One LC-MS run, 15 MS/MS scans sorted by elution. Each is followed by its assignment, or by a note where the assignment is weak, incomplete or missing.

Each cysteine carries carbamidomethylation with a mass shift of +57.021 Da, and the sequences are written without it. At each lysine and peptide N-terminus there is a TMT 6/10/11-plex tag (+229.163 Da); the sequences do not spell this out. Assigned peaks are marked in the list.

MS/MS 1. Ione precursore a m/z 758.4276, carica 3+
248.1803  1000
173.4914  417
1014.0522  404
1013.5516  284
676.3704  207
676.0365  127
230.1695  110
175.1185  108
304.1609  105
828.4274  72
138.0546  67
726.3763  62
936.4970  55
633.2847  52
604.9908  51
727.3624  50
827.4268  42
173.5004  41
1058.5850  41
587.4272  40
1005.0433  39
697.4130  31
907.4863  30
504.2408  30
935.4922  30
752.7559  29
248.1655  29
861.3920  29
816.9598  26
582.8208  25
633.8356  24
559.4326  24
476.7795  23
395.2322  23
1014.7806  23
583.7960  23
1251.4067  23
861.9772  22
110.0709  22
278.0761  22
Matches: unknown

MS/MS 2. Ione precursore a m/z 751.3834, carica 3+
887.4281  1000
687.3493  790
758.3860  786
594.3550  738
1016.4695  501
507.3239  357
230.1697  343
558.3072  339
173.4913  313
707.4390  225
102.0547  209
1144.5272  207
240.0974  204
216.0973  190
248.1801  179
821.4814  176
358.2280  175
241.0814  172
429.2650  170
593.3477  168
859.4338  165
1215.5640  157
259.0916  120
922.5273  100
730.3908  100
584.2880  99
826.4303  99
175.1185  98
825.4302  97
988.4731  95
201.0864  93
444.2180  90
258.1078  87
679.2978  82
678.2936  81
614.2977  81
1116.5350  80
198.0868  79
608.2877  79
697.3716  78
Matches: unidentified

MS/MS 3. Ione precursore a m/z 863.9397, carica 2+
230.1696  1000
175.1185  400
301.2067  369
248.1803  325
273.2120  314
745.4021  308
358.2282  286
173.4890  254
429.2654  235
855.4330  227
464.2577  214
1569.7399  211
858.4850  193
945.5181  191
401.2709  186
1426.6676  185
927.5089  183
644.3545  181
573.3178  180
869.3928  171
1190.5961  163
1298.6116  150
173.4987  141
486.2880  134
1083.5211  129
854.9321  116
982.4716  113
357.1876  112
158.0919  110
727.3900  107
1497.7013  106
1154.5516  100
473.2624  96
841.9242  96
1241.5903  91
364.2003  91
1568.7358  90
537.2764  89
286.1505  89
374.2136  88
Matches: none found

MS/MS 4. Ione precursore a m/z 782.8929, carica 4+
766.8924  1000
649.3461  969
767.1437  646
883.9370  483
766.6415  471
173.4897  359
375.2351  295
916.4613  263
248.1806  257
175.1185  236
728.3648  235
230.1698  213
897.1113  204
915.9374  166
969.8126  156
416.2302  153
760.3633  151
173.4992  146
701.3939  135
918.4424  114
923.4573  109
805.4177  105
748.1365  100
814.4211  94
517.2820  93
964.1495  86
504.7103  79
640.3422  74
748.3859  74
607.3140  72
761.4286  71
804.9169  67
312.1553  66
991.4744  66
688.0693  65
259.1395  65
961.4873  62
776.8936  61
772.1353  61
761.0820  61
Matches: no confident match

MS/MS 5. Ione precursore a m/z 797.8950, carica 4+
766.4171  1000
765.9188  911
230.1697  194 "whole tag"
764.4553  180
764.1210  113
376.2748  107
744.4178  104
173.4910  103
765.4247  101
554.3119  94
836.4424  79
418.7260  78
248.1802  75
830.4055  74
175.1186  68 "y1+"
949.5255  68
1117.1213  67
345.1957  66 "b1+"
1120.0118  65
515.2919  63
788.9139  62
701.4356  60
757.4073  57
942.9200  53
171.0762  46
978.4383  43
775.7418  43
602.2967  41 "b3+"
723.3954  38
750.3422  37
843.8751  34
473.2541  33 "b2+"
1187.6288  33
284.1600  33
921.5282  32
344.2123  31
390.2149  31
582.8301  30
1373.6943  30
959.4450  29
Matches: {"DQETPSNMELVADKPNDLYEEHR": "35%"}

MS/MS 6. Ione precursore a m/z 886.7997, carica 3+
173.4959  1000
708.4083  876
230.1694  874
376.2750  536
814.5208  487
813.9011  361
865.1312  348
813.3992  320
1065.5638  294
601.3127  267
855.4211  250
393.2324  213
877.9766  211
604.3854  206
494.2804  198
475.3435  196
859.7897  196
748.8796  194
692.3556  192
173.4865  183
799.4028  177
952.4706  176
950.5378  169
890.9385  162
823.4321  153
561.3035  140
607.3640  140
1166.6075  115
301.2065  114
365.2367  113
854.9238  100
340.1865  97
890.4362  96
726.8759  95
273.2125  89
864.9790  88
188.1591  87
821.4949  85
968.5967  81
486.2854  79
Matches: no reliable match

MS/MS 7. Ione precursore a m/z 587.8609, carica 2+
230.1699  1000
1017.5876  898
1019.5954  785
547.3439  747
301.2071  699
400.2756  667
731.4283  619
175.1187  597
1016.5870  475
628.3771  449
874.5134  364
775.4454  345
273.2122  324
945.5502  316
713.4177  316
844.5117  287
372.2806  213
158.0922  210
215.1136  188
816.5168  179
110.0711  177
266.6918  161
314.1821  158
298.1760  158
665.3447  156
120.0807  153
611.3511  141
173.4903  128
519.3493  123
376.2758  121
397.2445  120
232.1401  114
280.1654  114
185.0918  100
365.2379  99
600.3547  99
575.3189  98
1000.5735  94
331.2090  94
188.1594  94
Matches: no peptide assigned

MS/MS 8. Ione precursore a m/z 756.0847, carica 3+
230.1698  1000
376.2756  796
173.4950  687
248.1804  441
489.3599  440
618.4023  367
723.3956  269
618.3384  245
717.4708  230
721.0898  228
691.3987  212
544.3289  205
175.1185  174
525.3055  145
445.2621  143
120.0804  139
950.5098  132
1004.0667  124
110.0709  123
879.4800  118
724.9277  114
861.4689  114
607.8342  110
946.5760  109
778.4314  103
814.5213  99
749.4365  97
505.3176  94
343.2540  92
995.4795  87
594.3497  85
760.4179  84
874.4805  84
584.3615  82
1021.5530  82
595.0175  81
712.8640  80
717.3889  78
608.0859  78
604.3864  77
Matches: no peptide assigned
Part of the spectrum fits: SQVFSTAADGQTQVEIK/3 at m/z 756.42, with y1+ 376.2756, b2+ 445.2621, y2+ 489.3599, b3+ 544.3289, y3+ 618.4023, b4+ 691.3987, y4+ 717.4708, b5+ 778.4314, b6+ 879.4800, y6+ 946.5760, b7+ 950.5098, b8+ 1021.5530

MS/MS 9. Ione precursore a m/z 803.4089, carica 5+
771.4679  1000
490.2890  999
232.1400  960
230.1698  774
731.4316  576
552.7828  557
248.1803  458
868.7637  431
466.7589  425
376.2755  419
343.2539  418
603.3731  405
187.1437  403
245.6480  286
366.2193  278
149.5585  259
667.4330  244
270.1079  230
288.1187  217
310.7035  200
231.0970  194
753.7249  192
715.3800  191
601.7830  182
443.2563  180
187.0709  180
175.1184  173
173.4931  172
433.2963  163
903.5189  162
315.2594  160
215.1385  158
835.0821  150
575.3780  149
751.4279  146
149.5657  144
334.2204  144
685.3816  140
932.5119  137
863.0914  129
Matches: unidentified

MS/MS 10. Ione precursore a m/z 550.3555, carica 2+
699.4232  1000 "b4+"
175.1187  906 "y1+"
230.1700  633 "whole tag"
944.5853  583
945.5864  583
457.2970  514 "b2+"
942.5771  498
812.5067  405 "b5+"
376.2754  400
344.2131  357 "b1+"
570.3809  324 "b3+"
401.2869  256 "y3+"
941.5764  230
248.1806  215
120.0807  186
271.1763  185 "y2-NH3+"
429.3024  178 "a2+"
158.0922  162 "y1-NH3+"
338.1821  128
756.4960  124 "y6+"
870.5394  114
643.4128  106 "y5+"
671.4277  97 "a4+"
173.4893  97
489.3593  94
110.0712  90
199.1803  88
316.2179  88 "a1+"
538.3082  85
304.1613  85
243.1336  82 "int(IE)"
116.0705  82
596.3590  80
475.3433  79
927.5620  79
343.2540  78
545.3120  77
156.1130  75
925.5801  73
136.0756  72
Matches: {"NIIELLR": "80%"}

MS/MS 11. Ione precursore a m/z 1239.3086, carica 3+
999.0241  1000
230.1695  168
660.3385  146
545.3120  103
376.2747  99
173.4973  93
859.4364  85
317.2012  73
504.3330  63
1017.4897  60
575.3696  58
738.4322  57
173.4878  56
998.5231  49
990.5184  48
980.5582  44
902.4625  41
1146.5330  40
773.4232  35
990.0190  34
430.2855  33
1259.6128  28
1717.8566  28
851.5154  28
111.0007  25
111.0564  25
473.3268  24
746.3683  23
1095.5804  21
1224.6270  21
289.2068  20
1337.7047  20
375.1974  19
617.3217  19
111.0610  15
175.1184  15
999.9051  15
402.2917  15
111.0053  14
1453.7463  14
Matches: none found

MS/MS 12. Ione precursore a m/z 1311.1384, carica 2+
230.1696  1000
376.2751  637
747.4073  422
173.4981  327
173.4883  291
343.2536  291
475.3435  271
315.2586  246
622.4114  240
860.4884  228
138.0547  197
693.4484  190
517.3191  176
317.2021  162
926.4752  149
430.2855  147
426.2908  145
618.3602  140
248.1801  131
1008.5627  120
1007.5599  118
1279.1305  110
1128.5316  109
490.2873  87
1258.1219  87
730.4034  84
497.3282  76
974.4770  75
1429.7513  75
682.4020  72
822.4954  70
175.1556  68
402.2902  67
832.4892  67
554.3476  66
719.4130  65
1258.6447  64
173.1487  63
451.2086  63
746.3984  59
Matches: no confident match

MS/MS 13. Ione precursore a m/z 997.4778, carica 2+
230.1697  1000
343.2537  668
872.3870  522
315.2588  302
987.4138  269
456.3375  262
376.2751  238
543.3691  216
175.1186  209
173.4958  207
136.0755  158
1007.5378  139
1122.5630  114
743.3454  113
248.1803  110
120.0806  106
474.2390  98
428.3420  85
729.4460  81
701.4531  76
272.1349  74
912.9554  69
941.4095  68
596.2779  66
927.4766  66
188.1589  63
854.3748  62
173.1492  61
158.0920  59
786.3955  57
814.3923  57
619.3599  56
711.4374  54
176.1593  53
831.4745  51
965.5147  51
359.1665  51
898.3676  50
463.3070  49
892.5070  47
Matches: unknown

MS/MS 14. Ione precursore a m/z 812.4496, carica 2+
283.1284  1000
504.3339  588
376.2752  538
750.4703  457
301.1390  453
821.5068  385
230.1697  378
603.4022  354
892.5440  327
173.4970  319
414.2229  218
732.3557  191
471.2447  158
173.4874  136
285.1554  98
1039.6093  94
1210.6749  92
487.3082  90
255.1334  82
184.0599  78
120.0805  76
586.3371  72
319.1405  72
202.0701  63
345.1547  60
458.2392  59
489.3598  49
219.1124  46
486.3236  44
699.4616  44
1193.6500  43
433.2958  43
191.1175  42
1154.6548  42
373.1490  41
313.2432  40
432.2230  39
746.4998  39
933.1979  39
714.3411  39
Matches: unassigned

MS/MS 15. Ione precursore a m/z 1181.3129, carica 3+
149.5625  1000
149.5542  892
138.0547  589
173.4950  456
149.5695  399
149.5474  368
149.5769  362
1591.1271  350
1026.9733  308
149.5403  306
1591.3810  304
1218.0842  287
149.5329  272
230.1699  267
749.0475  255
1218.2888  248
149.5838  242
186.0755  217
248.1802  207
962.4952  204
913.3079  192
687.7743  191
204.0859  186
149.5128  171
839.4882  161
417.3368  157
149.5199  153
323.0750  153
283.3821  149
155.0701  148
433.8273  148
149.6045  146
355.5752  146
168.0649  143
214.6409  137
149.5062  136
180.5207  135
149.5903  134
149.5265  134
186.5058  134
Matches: unidentified

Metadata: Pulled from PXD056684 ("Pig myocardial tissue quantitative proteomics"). The sample analysed here came from Sus scrofa domesticus. The study asks how low cumulative doses of doxorubicin affect the myocardium of pigs with pre-existing left ventricular pressure overload from aortic banding. Sixteen pigs were split into control, doxorubicin, banding and banding plus doxorubicin groups, and the heart tissue was analysed by TMT10plex quantitative proteomics, with groups mixed within each multiplex run. Experimental condition: strain: Large White; material: myocardial tissue. Proteins were cut into peptides with trypsin. Fragmentation by HCD; spectra measured on Orbitrap Fusion.